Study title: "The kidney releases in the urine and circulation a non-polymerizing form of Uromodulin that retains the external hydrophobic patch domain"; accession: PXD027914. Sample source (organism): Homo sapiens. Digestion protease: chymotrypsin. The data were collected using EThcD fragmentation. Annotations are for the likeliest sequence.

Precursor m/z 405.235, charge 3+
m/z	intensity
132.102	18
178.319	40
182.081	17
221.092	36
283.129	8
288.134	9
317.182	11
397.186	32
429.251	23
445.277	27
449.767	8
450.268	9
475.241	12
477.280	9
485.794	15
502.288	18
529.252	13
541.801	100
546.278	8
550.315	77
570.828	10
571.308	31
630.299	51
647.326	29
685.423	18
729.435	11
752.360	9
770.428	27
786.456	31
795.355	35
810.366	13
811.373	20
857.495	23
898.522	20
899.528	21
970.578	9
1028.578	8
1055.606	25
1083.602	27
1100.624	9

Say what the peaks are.
- 132.102: y1
- 502.288: y5
- 429.251: z4
- 770.428: z7
- 898.522: z8
- 449.767: z8^2+
- 570.828: z10^2+
- 477.280: b9^2+
- 541.801: b10^2+
- 317.182: c3
- 445.277: c4
- 729.435: c6
- 857.495: c8
- 970.578: c9
- 485.794: c9^2+
- 550.315: c10^2+
- 899.528: z8+1
- 1028.578: z9+1
- 450.268: z8^2+ isotope

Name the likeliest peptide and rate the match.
{"GLEKRQGALEL": "almost certain, 99%"}

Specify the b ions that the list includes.
b9 and b10.

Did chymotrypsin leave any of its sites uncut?
2 found, after L2 and L9.

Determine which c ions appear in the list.
c3, c4, c6, c8, c9 and c10.